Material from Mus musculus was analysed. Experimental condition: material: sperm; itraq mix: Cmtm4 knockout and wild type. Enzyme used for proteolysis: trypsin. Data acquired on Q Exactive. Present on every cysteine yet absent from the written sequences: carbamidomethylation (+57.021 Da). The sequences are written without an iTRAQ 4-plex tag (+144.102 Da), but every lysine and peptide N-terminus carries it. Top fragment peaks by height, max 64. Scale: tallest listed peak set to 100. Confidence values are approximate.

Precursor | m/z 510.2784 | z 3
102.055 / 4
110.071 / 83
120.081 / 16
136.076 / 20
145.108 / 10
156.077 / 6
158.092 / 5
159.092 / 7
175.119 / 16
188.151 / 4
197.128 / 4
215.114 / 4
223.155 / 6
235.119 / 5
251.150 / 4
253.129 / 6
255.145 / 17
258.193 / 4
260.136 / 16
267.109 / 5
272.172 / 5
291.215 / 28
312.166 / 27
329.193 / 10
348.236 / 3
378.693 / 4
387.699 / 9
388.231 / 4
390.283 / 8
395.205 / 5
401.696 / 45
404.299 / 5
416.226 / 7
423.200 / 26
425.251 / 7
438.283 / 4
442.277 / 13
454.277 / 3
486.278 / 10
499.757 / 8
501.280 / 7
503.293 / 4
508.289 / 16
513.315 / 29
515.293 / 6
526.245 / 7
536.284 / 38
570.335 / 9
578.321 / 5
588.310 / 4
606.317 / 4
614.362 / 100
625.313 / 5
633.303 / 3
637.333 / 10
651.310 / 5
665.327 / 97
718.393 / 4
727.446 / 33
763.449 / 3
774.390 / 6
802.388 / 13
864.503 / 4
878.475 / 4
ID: DYLEHITAIGPR
Confidence: 99%
Close rivals: none
Mods: only the fixed ones | Chemical formula: C66[13C]3H109N18[15N]O20 | Share of listed intensity explained: 76% | Cleavages seen: 11 of 11 | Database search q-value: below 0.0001 | From protein: Endoplasmic reticulum metallopeptidase 1 (Ermp1, Q3UVK0)
What each peak is: y1 = 175.119, y2 = 272.172, y3 = 329.193, y4 = 442.277, y5 = 513.315, y6 = 614.362, y7 = 727.446, y8 = 864.503, b1 = 260.136, b2 = 423.200, b3 = 536.284, b4 = 665.327, b5 = 802.388, b5²⁺ = 401.696, y1-NH3 = 158.092, y2-NH3 = 255.145, y3-NH3 = 312.166, y4-NH3 = 425.251, b7-H2O²⁺ = 499.757, a2 = 395.205, a3 = 508.289, a4 = 637.333, a5 = 774.390, HI-CO internal = 223.155, HI internal = 251.150, EH internal = 267.109, imm(E) = 102.055, imm(H) = 110.071, imm(Y) = 136.076, cleaved tag = 145.108